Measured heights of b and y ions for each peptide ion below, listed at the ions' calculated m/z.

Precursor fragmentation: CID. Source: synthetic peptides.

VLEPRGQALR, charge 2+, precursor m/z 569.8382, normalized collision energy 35
175.119 4.00 [y1]
213.160 3.00 [b2]
342.202 3.00 [b3]
359.240 2.00 [y3]
390.722 9.00 [b7(2+)]
399.241 100.00 [y7(2+)]
439.255 1.00 [b4]
463.762 3.00 [y8(2+)]
487.299 1.00 [y4]
520.304 2.00 [y9(2+)]
544.320 10.00 [y5]
595.356 4.00 [b5]
780.436 18.99 [b7]
797.474 1.00 [y7]
851.473 3.00 [b8]
964.557 13.00 [b9]

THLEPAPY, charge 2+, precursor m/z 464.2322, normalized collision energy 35
279.134 93.02 [y2]
352.198 1.00 [b3]
373.695 18.01 [b7(2+)]
447.224 10.00 [y4]
481.241 9.00 [b4]
649.330 100.00 [b6]

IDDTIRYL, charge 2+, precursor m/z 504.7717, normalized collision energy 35
229.118 40.99 [b2]
295.165 23.00 [y2]
344.145 18.99 [b3]
357.693 3.00 [b6(2+)]
390.716 3.00 [y6(2+)]
439.224 36.01 [b7(2+)]
445.193 24.00 [b4]
448.230 8.00 [y7(2+)]
451.266 49.00 [y3]
558.277 11.00 [b5]
564.350 40.99 [y4]
665.398 26.00 [y5]
714.378 30.00 [b6]
780.425 100.00 [y6]
877.441 22.00 [b7]
895.452 28.00 [y7]

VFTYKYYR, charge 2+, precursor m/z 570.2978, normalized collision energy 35
175.119 2.00 [y1]
247.144 17.00 [b2]
315.174 3.00 [y4(2+)]
338.182 9.00 [y2]
348.192 15.00 [b3]
396.706 5.00 [y5(2+)]
447.229 100.00 [y6(2+)]
483.242 4.00 [b7(2+)]
501.246 49.00 [y3]
511.255 3.00 [b4]
520.764 58.98 [y7(2+)]
629.341 42.99 [y4]
639.350 3.00 [b5]
792.404 48.00 [y5]
802.413 5.00 [b6]
893.452 89.99 [y6]
965.477 4.00 [b7]
1040.520 4.00 [y7]

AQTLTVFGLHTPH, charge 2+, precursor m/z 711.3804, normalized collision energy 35
253.130 10.81 [y2]
301.151 10.81 [b3]
354.177 27.03 [y3]
414.235 13.51 [b4]
491.236 13.51 [y4]
504.767 8.11 [y9(2+)]
515.282 2.70 [b5]
561.309 35.13 [y10(2+)]
585.319 8.11 [b11(2+)]
604.320 16.21 [y5]
611.833 75.68 [y11(2+)]
614.351 8.11 [b6]
633.846 51.37 [b12(2+)]
661.342 89.21 [y6]
675.862 13.51 [y12(2+)]
761.419 2.70 [b7]
808.410 100.00 [y7]
907.478 37.84 [y8]
1008.526 75.68 [y9]
1068.584 43.24 [b10]
1121.610 13.51 [y10]
1169.631 35.13 [b11]
1222.658 29.74 [y11]
1266.684 10.81 [b12]

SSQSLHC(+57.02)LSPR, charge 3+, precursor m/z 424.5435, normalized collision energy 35
175.119 11.00 [y1]
272.172 2.00 [y2]
303.130 2.00 [b3]
316.663 4.00 [y5(2+)]
320.656 1.00 [b6(2+)]
359.204 5.00 [y3]
385.192 10.00 [y6(2+)]
390.162 6.00 [b4]
400.671 1.00 [b7(2+)]
441.734 12.00 [y7(2+)]
457.213 1.00 [b8(2+)]
472.288 3.00 [y4]
485.250 68.02 [y8(2+)]
549.256 100.00 [b10(2+)]
592.796 15.00 [y10(2+)]
632.318 4.00 [y5]

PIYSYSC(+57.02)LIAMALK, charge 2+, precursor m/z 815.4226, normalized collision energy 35
260.197 3.00 [y2]
331.234 12.00 [y3]
374.207 12.00 [b3]
461.239 11.00 [b4]
462.274 23.00 [y4]
533.312 36.01 [y5]
585.307 5.00 [y10(2+)]
624.303 11.00 [b5]
628.823 2.00 [y11(2+)]
646.396 14.00 [y6]
710.354 18.01 [y12(2+)]
711.335 11.00 [b6]
759.480 18.01 [y7]
766.896 4.00 [y13(2+)]
871.365 3.00 [b7]
919.510 29.00 [y8]
984.450 12.00 [b8]
1006.542 100.00 [y9]
1097.534 18.99 [b9]
1168.571 23.00 [b10]
1169.606 54.00 [y10]
1256.638 58.01 [y11]
1299.611 12.00 [b11]
1370.648 8.00 [b12]
1419.701 93.02 [y12]
1483.732 9.00 [b13]
1532.785 3.00 [y13]